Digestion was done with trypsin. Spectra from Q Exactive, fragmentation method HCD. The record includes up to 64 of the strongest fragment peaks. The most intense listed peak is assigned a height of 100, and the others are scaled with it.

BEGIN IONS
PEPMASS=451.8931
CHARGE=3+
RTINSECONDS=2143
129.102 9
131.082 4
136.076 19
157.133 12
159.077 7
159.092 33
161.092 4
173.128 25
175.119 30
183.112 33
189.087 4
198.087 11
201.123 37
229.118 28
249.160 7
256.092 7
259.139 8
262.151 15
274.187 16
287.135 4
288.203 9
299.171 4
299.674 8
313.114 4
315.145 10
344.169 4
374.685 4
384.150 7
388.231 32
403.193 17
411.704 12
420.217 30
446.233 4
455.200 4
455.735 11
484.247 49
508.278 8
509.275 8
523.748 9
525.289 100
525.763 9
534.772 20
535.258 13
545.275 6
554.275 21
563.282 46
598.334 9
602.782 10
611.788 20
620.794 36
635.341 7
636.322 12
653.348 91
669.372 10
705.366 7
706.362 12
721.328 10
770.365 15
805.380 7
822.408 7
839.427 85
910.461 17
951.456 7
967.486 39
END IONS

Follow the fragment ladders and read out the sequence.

A neutral mass of 1352.657 Da follows from the precursor at m/z 451.8931 with charge 3+.

y ions read from the C-terminal end; the starting point is water plus a proton (19.018):
y1 175.119: +156.101 = R
y2 274.187: +99.068 = V
y3 388.231: +114.044 = N
y4 525.289: +137.058 = H
y5 653.348: +128.059 = Q
y6 839.427: +186.079 = W
y7 910.461: +71.034 = A
y8 967.486: +57.025 = G
Subtracting the last y ion from MH+: 386.18 = residues left unassigned

Reading, N- to C-terminus: <gap 386.18>GAWQHNVR (unresolved stretches are given as masses).

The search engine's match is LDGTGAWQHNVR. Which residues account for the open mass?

386.18: LDGT, 386.180 by calculation
The whole peptide comes to 1352.659 Da, against 1352.657 measured.

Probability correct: 0.99
Fragment matches:
- 525.29: y4
- 653.35: y5
- 839.43: y6
- 484.25: y8^2
- 563.28: y10^2
- 967.49: y8
- 201.12: a2
- 620.79: y11^2
- 159.09: imm(W)
- 388.23: y3
- 175.12: y1
- 420.22: y6^2
- 229.12: b2
- 554.28: y10-18^2
- 611.79: y11-18^2
- 534.77: y9^2
- 910.46: y7
- 274.19: y2
- 636.32: y5-17
- 411.70: y6-17^2
- 455.74: y7^2
- 315.15: internal-WQ
- 525.76: y9-18^2
- 159.08: internal-GT
- 822.41: y6-17
- 131.08: internal-GT-28
- 287.14: internal-GTGA